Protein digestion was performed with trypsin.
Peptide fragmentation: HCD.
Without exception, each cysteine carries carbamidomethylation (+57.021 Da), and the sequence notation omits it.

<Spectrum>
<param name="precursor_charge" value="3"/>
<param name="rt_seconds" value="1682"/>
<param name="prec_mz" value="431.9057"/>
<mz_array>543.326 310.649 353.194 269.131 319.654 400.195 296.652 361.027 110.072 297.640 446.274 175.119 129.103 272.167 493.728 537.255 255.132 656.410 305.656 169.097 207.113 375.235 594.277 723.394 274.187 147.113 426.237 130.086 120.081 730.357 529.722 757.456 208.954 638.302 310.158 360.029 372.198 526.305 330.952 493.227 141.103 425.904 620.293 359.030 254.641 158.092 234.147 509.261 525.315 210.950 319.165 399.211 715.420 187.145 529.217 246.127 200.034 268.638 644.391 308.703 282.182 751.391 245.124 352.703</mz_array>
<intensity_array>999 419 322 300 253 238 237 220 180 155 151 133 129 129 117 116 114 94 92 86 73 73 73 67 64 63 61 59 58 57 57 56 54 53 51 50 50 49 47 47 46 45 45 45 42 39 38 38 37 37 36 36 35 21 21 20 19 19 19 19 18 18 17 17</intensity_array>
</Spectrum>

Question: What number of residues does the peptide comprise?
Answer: Peptide length = 12 residues.

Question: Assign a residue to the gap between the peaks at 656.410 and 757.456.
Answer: The peaks are 101.046 apart, matching threonine (T) with residue mass 101.048.

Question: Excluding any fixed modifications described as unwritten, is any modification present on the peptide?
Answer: Yes, as follows: deamidation on Q4.

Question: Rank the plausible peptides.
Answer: RGGQ[+0.9840]HTLPALSR
Assignment confidence: 0.99

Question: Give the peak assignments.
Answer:
y1+ +R: 175.12
y3+ +LS: 375.24
y4+ +A: 446.27
y5+ +P: 543.33
y5++: 272.17
y6+ +L: 656.41
y7+ +T: 757.46
b4+: 400.20
b5+ +H: 537.26
b5++: 269.13
b6+ +T: 638.30
b6++: 319.65
b7+ +L: 751.39
y1-NH3+: 158.09
y2-NH3+: 245.12
y5-H2O+: 525.32
b6-H2O+: 620.29
b6-H2O++: 310.65
a4+: 372.20
a5+: 509.26
a7+: 723.39
precursor-H2O+++: 425.90
int(PA-CO): 141.10
int(PA): 169.10
int(LPA): 282.18
immonium H: 110.07
precursor-H2O+++ isotope: 426.24

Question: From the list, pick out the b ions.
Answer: b4, b5, b6 and b7.

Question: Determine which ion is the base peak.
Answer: At m/z 543.326: y5+, corresponding to the last 5 residues (PALSR), charge 1+.

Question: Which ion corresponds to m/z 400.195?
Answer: The peak at m/z 400.195 is b4+: the first 4 residues (RGGQ), charge 1+.